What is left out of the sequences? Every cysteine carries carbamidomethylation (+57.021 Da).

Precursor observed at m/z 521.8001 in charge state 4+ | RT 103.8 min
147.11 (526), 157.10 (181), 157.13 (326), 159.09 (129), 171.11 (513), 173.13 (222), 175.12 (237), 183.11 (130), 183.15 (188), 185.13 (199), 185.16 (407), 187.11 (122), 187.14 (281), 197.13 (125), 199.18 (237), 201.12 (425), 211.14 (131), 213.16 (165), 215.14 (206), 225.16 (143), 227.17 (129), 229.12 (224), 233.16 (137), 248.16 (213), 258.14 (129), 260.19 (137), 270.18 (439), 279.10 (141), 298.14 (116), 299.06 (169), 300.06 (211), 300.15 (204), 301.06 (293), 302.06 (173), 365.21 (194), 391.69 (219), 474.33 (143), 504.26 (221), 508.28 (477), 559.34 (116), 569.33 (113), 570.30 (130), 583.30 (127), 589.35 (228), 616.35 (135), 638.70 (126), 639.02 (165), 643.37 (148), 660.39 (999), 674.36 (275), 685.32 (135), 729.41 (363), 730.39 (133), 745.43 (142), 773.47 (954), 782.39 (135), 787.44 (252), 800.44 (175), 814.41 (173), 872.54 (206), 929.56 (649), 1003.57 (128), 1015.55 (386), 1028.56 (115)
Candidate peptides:
  GVPSRLGYLLDLAPKDLEK: 0.45
  GVPSRLGYLLDIAPKDLEK: 0.45
Annotated peaks for the first candidate: 147.11 is y1 | 157.10 is b2 | 258.14 is y2-18 | 365.21 is y6^2 | 504.26 is y4 | 643.37 is y17^3 | 729.41 is y6 | 800.44 is y7 | 1028.56 is y9

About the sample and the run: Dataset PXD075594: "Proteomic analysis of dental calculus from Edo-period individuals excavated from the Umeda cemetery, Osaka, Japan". Conditions of this sample: organism: Homo sapiens; material: dental calculus (archaeological). Protein digestion was performed with trypsin. The instrument in this experiment was Q Exactive Plus; ions were fragmented by HCD.